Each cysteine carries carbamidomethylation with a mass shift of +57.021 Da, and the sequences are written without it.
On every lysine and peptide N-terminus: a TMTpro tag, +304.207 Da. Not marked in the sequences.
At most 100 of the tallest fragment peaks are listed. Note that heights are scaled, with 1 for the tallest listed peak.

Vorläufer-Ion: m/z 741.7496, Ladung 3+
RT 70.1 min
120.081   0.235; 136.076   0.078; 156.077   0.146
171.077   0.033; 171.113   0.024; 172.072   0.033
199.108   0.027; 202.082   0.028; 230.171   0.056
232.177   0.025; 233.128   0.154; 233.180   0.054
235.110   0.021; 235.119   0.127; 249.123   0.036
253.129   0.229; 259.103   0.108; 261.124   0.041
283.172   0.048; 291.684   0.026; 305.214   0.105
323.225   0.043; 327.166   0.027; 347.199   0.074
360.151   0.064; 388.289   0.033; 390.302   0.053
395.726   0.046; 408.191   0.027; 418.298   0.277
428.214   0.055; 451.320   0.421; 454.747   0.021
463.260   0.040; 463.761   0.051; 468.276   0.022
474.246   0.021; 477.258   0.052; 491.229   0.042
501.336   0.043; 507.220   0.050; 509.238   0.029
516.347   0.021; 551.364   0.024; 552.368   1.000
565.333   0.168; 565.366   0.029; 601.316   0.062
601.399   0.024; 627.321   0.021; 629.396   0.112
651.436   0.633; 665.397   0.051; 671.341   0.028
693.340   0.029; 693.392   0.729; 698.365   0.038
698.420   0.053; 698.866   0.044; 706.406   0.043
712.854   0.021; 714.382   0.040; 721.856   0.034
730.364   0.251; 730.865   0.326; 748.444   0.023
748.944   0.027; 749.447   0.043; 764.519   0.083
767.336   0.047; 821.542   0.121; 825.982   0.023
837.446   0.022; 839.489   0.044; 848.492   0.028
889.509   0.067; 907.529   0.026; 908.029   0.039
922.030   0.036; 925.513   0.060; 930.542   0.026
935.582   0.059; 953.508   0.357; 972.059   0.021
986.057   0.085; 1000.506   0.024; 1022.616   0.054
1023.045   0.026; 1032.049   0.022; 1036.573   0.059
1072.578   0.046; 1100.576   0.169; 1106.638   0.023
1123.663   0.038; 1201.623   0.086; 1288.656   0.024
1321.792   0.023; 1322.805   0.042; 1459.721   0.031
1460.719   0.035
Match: IM(+15.99)QPYFTSNGLVTK, probability 0.99
Modified residues: oxidation on M2
Molecular formula: C89[13C]14H165N19[15N]4O28S
Monoisotopic mass: 2222.2266 Da
Share of listed intensity explained: 65%
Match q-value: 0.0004
Species: Mus musculus
Measured neutral mass: 2222.227 Da
Fragment assignments: {"552.368": "y2", "693.392": "b3", "651.436": "y3", "451.320": "y1", "953.508": "b5", "418.298": "b1", "120.081": "Imm-F", "1100.576": "b6", "565.333": "b2", "233.128": "internal PY-CO", "821.542": "y5", "629.396": "b3-CH4SO", "259.103": "internal SNG", "305.214": "whole tag", "1201.623": "b7", "764.519": "y4", "136.076": "Imm-Y", "889.509": "b5-CH4SO", "360.151": "internal TSNG", "925.513": "a5", "935.582": "y6", "1036.573": "b6-CH4SO", "1022.616": "y7", "390.302": "a1", "665.397": "a3", "1072.578": "a6", "501.336": "b2-CH4SO", "261.124": "internal PY", "1123.663": "y8", "249.123": "internal FT", "1460.719": "b10 13C", "172.072": "internal NG", "1459.721": "b10", "509.238": "internal PYFT", "202.082": "internal SN", "408.191": "internal PYF", "171.113": "internal GL", "1288.656": "b8", "1106.638": "y8-NH3"}

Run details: The sample was prepared from Mus musculus. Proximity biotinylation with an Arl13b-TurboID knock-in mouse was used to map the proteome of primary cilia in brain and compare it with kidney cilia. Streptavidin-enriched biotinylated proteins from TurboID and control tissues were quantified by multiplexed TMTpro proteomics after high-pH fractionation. Enzyme used for proteolysis: trypsin. Fragmented using HCD.